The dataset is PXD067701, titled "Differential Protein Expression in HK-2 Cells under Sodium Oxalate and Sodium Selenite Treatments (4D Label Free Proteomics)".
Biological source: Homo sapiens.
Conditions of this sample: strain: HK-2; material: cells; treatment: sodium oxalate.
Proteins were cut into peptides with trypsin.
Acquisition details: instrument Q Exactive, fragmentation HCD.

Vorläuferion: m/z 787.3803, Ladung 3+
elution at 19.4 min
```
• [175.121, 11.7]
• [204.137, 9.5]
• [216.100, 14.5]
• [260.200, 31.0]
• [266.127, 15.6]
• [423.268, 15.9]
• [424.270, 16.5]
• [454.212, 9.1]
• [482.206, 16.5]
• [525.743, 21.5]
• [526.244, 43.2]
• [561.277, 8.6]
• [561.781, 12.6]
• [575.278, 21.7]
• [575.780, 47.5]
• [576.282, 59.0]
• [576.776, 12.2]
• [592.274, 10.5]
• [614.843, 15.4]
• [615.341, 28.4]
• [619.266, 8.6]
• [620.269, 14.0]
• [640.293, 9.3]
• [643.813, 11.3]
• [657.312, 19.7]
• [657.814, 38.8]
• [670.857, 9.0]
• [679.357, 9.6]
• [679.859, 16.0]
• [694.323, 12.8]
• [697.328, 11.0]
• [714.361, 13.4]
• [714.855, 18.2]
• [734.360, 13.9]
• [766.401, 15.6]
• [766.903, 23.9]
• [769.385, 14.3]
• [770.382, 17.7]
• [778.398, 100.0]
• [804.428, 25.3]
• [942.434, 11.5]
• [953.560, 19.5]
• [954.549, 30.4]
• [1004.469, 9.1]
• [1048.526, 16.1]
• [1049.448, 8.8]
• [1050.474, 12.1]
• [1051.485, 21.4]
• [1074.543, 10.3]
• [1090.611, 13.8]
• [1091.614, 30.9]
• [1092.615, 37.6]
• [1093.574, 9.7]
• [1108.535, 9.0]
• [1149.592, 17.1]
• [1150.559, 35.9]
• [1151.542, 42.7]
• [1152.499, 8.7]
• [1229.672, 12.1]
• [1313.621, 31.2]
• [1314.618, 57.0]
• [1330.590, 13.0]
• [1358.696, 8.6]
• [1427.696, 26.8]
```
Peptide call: HQLVHTGEKPFQC[+57.0215]TFEGC[+57.0215]GK, probability 55%
Assignments:
```
• [175.121, 11.7] unknown
• [204.137, 9.5] y2
• [216.100, 14.5] unknown
• [260.200, 31.0] unknown
• [266.127, 15.6] b2
• [423.268, 15.9] unknown
• [424.270, 16.5] unknown
• [454.212, 9.1] unknown
• [482.206, 16.5] unknown
• [525.743, 21.5] unknown
• [526.244, 43.2] unknown
• [561.277, 8.6] unknown
• [561.781, 12.6] unknown
• [575.278, 21.7] unknown
• [575.780, 47.5] unknown
• [576.282, 59.0] unknown
• [576.776, 12.2] unknown
• [592.274, 10.5] unknown
• [614.843, 15.4] unknown
• [615.341, 28.4] b5
• [619.266, 8.6] unknown
• [620.269, 14.0] unknown
• [640.293, 9.3] unknown
• [643.813, 11.3] unknown
• [657.312, 19.7] unknown
• [657.814, 38.8] unknown
• [670.857, 9.0] unknown
• [679.357, 9.6] unknown
• [679.859, 16.0] unknown
• [694.323, 12.8] unknown
• [697.328, 11.0] unknown
• [714.361, 13.4] unknown
• [714.855, 18.2] unknown
• [734.360, 13.9] unknown
• [766.401, 15.6] unknown
• [766.903, 23.9] unknown
• [769.385, 14.3] unknown
• [770.382, 17.7] unknown
• [778.398, 100.0] unknown
• [804.428, 25.3] unknown
• [942.434, 11.5] unknown
• [953.560, 19.5] unknown
• [954.549, 30.4] unknown
• [1004.469, 9.1] unknown
• [1048.526, 16.1] unknown
• [1049.448, 8.8] unknown
• [1050.474, 12.1] unknown
• [1051.485, 21.4] unknown
• [1074.543, 10.3] unknown
• [1090.611, 13.8] unknown
• [1091.614, 30.9] unknown
• [1092.615, 37.6] unknown
• [1093.574, 9.7] unknown
• [1108.535, 9.0] unknown
• [1149.592, 17.1] unknown
• [1150.559, 35.9] unknown
• [1151.542, 42.7] unknown
• [1152.499, 8.7] unknown
• [1229.672, 12.1] unknown
• [1313.621, 31.2] unknown
• [1314.618, 57.0] unknown
• [1330.590, 13.0] unknown
• [1358.696, 8.6] unknown
• [1427.696, 26.8] unknown
```